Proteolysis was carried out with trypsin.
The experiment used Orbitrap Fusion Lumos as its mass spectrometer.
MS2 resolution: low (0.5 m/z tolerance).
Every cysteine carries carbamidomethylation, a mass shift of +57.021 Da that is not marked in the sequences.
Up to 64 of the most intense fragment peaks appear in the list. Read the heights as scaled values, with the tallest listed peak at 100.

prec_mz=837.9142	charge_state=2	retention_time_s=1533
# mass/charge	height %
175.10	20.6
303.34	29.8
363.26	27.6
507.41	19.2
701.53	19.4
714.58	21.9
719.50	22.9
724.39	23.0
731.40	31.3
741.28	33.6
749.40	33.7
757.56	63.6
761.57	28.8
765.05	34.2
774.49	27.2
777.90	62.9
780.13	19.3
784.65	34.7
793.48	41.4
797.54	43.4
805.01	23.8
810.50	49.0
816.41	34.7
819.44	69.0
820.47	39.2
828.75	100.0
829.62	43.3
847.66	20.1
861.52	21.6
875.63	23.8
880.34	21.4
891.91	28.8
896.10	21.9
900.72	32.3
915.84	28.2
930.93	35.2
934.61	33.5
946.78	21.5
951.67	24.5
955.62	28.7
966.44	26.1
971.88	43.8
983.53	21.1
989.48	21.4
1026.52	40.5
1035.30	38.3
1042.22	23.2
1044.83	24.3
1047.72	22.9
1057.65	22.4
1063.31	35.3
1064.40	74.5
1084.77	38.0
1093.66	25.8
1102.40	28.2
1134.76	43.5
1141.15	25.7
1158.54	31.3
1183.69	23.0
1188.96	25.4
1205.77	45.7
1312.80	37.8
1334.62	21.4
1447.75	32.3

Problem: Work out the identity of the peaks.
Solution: 175.10 [y1], 363.26 [y3], 701.53 [y7-H2O], 719.50 [y7], 724.39 [b7-NH3 or y14++], 828.75 [precursor-H2O++], 934.61 [y9], 1084.77 [b11], 1134.76 [y11], 1183.69 [b12], 1205.77 [y12], 1312.80 [b13], 1334.62 [y13], 1447.75 [y14]

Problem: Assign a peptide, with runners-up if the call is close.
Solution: ARLEAAENTAGVEGMR, 99%